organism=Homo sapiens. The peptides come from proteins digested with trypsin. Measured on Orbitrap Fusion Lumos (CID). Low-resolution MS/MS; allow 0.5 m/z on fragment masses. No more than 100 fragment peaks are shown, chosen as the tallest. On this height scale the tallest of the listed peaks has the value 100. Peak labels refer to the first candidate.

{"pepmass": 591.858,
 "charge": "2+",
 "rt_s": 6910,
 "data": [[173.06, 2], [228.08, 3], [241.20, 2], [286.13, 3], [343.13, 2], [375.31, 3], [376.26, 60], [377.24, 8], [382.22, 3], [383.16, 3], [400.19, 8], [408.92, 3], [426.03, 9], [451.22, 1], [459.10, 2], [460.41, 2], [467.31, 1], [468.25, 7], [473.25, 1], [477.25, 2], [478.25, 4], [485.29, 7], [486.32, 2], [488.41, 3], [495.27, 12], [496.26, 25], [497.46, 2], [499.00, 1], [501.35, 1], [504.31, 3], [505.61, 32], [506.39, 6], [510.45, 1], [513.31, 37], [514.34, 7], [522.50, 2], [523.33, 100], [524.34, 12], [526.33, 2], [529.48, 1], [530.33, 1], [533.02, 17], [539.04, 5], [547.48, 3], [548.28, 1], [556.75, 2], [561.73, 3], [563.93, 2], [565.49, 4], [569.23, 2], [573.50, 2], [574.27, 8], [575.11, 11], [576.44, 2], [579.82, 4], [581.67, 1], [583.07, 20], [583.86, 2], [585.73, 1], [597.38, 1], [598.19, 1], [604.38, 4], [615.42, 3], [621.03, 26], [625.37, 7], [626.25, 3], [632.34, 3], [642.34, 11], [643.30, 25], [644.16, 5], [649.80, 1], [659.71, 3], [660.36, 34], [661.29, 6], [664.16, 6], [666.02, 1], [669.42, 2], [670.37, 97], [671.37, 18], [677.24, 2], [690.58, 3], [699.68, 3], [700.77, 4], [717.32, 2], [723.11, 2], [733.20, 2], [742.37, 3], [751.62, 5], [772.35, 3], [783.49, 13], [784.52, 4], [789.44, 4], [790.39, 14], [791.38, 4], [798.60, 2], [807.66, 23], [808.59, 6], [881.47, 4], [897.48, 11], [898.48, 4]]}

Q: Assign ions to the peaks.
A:
m/z 523.33: y2
m/z 670.37: y3
m/z 376.26: y1
m/z 513.31: b5
m/z 660.36: b6
m/z 505.61: y6^2
m/z 643.30: b6-17
m/z 496.26: b5-17
m/z 583.07: prec-18^2
m/z 671.37: y3 iso1
m/z 790.39: b7-17
m/z 783.49: y4
m/z 495.27: b5-18
m/z 524.34: y2 iso1
m/z 642.34: b6-18
m/z 897.48: y5
m/z 400.19: b4
m/z 377.24: y1 iso1
m/z 514.34: b5 iso1
m/z 485.29: a5
m/z 661.29: b6 iso1
m/z 644.16: b6-17 iso1
m/z 784.52: y4 iso1
m/z 789.44: b7-18
m/z 791.38: b7-17 iso1
m/z 898.48: y5 iso1
m/z 632.34: a6
m/z 286.13: b3
m/z 382.22: b4-18

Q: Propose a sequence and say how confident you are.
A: TALNLFFK[TMT6plex]
Probability: 99%